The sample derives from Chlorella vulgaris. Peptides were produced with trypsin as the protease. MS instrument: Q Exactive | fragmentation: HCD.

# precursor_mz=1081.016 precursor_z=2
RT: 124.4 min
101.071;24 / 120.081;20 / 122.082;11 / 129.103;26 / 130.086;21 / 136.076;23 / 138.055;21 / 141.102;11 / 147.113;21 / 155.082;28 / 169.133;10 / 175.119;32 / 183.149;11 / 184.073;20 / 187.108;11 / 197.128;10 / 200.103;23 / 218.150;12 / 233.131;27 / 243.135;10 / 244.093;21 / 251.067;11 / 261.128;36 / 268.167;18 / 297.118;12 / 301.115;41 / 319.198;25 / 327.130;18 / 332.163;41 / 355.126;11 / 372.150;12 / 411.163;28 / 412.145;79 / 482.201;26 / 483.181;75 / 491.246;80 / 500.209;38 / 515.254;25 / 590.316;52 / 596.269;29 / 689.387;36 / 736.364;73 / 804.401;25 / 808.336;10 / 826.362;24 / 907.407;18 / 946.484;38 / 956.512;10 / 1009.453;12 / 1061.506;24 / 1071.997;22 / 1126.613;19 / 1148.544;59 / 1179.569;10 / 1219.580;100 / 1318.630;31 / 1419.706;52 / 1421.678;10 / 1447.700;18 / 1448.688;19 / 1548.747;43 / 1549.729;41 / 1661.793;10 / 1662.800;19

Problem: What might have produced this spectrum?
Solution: QANDALETVASDAADVVGDTAK - almost certain, 99%

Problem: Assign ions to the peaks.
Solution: 101.07: a1; 129.10: y1-H2O; 130.09: y1-NH3; 147.11: y1; 200.10: b2; 218.15: y2; 243.14: LE internal; 297.12: b3-NH3; 301.12: AND internal; 319.20: y3; 372.15: ANDA internal; 411.16: b4-H2O; 412.15: b4-NH3; 482.20: b5-H2O; 483.18: b5-NH3; 491.25: y5; 500.21: b5; 590.32: y6; 596.27: b6-NH3; 689.39: y7; 804.40: y8; 826.36: b8-NH3; 946.48: y10; 1061.51: y11; 1072.00: parent-H2O++; 1148.54: y12; 1219.58: y13; 1318.63: y14; 1419.71: y15; 1548.75: y16; 1661.79: y17; 1662.80: y17 M+1

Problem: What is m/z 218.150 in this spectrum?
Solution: The peak at m/z 218.150 is the ion y2, which here means the last 2 residues (AK), charge 1+.

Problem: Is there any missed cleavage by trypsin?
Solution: Missed cleavages: none.

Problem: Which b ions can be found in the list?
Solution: b2 and b5.

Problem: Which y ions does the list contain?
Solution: y1, y2, y3, y5, y6, y7, y8, y10, y11, y12, y13, y14, y15, y16 and y17.